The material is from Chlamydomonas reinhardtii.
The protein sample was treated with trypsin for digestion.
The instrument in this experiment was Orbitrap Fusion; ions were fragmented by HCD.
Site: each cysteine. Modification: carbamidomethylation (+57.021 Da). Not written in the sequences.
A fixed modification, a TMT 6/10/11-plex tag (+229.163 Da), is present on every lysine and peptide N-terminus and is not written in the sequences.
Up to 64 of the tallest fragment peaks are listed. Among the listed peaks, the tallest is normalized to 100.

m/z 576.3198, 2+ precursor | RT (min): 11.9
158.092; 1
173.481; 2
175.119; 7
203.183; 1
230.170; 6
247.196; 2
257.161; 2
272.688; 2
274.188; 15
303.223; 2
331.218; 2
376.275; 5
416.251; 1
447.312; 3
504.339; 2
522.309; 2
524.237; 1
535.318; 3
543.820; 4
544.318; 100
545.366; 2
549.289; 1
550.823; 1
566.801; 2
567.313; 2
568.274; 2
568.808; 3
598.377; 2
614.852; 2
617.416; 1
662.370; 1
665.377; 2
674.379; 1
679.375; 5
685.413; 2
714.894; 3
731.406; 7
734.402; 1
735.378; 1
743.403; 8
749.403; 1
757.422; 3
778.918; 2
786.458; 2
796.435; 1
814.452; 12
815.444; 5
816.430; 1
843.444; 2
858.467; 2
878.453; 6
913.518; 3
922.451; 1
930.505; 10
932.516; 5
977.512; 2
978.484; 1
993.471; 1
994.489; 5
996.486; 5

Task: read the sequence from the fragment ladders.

For precursor m/z 576.3198 and charge 2+: neutral mass 1150.625 Da.

From a start of water plus a proton (19.018), the y ions read from the C-terminal end:
y1 175.119: +156.101 = R
y2 274.188: +99.069 = V
y 674.379: +400.191 = an open gap
Last y -> MH+ (whole peptide): 477.25 = a gap (could be M(+15.99) + T, after taking off the terminal +229.16, in either order)

b ladder, starting at 1.007 for a proton, read from the N-terminus:
b1 331.218: +330.211 = T with the terminal +229.16
b3 549.289: +218.071 = a gap (could be A + M(+15.99), or M + S, in either order)
b4 662.370: +113.081 = L/I
b5 749.403: +87.033 = S
b6 878.453: +129.050 = E
b7 977.512: +99.059 = V
MH+ minus water minus the last b ion: 156.11 = R

Across the two ladders, b 331.218 to the complement of y 674.379: 147.04 = M(+15.99)
Across the two ladders, b 549.289 to the complement of y 674.379: 71.03 = A

The sequence assigned to this spectrum is TM[Oxidation]ALSEVR, and its computed mass is 1150.622 Da. These steps cannot tell L from I.

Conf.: high
Peak assignments: 544.32 -> prec-CH4SO(2+); 274.19 -> y2; 814.45 -> b6-CH4SO; 731.41 -> b5-H2O; 175.12 -> y1; 878.45 -> b6; 230.17 -> intact tag; 757.42 -> y7-CH4SO; 913.52 -> b7-CH4SO; 598.38 -> b4-CH4SO; 303.22 -> a1; 977.51 -> b7; 567.31 -> prec-H2O(2+); 331.22 -> b1; 257.16 -> y2-NH3; 158.09 -> y1-NH3; 662.37 -> b4; 674.38 -> y6; 749.40 -> b5; 549.29 -> b3